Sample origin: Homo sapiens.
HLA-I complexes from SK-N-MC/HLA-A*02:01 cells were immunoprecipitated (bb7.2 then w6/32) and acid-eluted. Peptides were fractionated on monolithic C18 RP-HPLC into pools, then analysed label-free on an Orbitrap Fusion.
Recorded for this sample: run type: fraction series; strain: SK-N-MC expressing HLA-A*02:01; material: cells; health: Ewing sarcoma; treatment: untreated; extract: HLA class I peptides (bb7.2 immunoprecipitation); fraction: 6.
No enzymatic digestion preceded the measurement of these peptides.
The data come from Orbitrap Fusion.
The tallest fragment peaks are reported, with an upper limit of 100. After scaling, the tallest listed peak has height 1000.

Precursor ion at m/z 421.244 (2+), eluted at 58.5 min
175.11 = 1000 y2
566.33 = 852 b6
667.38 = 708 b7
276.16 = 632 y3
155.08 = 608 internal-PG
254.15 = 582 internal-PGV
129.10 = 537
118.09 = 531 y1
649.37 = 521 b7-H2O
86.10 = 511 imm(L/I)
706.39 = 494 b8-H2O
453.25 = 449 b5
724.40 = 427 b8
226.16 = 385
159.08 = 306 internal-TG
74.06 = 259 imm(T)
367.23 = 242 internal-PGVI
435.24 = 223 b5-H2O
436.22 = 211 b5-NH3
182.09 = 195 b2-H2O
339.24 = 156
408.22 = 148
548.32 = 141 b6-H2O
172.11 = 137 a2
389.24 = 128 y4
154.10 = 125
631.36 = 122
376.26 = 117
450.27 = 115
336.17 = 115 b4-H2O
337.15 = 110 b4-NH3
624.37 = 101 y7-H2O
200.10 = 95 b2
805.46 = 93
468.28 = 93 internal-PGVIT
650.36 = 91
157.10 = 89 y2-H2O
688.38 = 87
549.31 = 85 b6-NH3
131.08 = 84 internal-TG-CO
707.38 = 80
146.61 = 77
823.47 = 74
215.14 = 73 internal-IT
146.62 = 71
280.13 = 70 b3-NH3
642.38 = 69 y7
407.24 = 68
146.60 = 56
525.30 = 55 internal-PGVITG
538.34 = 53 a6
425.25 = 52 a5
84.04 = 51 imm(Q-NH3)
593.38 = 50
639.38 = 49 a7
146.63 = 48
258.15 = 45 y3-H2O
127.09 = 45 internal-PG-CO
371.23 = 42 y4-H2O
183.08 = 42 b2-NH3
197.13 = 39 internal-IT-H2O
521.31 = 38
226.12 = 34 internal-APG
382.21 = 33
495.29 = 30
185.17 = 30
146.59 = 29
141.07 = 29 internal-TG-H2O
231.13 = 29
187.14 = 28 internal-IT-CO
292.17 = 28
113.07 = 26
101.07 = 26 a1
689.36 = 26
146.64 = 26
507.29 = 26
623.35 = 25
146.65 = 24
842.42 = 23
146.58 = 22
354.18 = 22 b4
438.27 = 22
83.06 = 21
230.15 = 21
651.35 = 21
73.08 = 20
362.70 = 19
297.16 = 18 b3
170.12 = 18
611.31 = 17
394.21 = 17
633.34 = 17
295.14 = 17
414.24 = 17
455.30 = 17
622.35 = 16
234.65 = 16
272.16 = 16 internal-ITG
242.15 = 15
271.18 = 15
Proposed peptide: QAPGVITGV, near certain
Explained intensity: 77% | Bond coverage: 7 of 8 | Protein match: Poly(U)-binding-splicing factor PUF60 (PUF60, Q9UHX1) | Location: 375-383 | Protein's organism: Homo sapiens | Precursor neutral mass: 840.473 Da